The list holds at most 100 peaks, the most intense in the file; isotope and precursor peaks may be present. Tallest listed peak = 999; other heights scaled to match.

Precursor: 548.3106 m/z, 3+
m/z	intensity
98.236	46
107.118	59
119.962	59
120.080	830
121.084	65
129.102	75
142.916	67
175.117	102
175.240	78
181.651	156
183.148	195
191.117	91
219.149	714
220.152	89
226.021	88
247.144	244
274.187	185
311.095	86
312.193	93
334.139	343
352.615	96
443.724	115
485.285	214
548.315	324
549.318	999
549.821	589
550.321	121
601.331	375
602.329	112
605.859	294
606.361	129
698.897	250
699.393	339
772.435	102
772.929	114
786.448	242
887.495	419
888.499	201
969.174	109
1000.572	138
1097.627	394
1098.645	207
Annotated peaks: 175.117 is y1, 274.187 is y2, 601.331 is y5, 786.448 is y7, 887.495 is y8, 1000.572 is y9, 1097.627 is y10, 605.859 is y11 2+, 698.897 is y13 2+, 772.435 is y14 2+, 247.144 is b2, 219.149 is a2, 312.193 is int PIT, 334.139 is int FAD, 120.080 is F immonium, 121.084 is F immonium iso1, 220.152 is a2 iso1, 602.329 is y5 iso1, 606.361 is y11 2+ iso1, 699.393 is y13 2+ iso1, 888.499 is y8 iso1
Matches:
#1 VFADLPITGKPTEVR (99%)
Mods: none; Calculated mass: 1641.9090 Da; Precursor mass error: +0.6 ppm; Cleavages seen: 10 of 14; Order not fixed by the main ion series: A3-D4, G9-K10, P11-E13

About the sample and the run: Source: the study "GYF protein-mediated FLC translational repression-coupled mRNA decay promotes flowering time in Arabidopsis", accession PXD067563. The sample was prepared from Arabidopsis thaliana. Conditions of this sample: material: seedlings; time: 1 week old; genotype: wild type; treatment: GFP-Trap pull-down; extract: GFP-Trap immunoprecipitate, on-bead digest. Protease used: trypsin. Recorded with HCD fragmentation (instrument: Orbitrap Eclipse).